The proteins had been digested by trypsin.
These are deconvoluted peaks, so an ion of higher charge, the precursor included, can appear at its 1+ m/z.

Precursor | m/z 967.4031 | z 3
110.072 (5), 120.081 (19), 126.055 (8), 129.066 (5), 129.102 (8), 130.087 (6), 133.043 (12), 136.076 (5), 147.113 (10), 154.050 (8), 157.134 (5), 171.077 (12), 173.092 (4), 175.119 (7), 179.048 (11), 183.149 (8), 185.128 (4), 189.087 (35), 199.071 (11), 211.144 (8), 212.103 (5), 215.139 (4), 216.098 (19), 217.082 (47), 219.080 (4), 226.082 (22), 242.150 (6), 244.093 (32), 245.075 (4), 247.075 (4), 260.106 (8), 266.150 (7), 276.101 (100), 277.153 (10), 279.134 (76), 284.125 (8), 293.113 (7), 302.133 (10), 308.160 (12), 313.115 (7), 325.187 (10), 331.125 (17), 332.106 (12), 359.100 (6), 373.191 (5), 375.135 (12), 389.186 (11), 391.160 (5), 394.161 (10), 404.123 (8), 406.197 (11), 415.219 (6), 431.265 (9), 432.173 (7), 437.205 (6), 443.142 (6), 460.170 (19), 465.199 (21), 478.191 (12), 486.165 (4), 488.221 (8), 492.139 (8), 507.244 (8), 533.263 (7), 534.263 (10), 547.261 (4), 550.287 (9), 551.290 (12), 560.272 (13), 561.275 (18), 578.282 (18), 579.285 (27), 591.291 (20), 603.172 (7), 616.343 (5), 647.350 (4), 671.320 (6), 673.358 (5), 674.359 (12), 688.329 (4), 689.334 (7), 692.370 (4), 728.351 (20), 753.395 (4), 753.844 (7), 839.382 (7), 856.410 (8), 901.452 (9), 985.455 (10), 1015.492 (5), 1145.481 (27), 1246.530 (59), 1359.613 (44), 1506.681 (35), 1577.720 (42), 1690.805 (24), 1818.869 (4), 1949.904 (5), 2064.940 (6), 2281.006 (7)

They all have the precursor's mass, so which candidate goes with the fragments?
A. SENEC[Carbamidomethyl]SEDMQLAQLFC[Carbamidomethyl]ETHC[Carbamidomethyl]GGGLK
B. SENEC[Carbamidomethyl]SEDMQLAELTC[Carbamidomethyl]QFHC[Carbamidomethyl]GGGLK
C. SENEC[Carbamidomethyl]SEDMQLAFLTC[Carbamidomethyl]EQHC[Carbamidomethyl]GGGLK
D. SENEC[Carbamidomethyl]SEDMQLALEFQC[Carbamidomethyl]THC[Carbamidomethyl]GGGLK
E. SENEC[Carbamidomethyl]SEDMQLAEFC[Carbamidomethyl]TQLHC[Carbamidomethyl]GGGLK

C, SENEC[Carbamidomethyl]SEDMQLAFLTC[Carbamidomethyl]EQHC[Carbamidomethyl]GGGLK. Tally of matched b and y ions: 15 for A, 16 for B, 20 for C, 15 for D and 16 for E.

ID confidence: very high, 99%
Identified fragments: 147.113 = y1; 431.265 = y5; 591.291 = y6; 728.351 = y7; 856.410 = y8; 985.455 = y9; 1145.481 = y10; 1246.530 = y11; 1359.613 = y12; 1506.681 = y13; 753.844 = y13²⁺; 1577.720 = y14; 1690.805 = y15; 1818.869 = y16; 1949.904 = y17; 2064.940 = y18; 2281.006 = y20; 217.082 = b2; 331.125 = b3; 460.170 = b4; 129.102 = y1-H2O; 130.087 = y1-NH3; 839.382 = y8-NH3; 199.071 = b2-H2O; 313.115 = b3-H2O; 443.142 = b4-NH3; 603.172 = b5-NH3; 189.087 = a2; 432.173 = a4; 332.106 = int. SED; 373.191 = int. MQL; 375.135 = int. DMQ; 404.123 = int. NEC[Carbamidomethyl]; 488.221 = int. DMQL; 492.139 = int. C[Carbamidomethyl]SED; 110.072 = immonium H; 120.081 = immonium F; 133.043 = immonium C(cam)